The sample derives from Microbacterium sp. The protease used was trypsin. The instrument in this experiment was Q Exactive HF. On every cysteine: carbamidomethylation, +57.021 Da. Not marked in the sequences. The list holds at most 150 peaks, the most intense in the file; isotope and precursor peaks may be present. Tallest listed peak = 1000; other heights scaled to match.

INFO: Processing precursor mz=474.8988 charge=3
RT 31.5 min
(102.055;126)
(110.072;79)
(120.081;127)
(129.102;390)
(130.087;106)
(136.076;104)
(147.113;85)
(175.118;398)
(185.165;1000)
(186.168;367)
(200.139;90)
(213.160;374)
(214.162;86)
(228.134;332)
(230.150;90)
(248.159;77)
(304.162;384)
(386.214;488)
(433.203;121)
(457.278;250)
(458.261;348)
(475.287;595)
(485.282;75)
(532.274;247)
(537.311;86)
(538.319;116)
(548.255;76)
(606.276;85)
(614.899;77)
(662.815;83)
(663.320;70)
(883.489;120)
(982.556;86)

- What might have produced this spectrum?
  VIDRDYEVEER (99%)

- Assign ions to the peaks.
  immonium E = 102.055, immonium Y = 136.076, y1 = 175.118, a2 = 185.165, b2 = 213.160, b2+i = 214.162, y2 = 304.162, y3 = 433.203, y4 = 532.274, y8^2 = 548.255

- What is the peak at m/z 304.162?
  The peak at m/z 304.162 is assigned to y2, which represents the last 2 residues (ER), charge 1+.

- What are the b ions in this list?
  b2.

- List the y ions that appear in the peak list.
  y1, y2, y3, y4 and y8.

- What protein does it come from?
  NAD kinase (NMQ05_06775, A0ACD4B9Y3, Microbacterium maritypicum), residues 119 to 129; the same sequence is also encoded elsewhere (other genes: 1).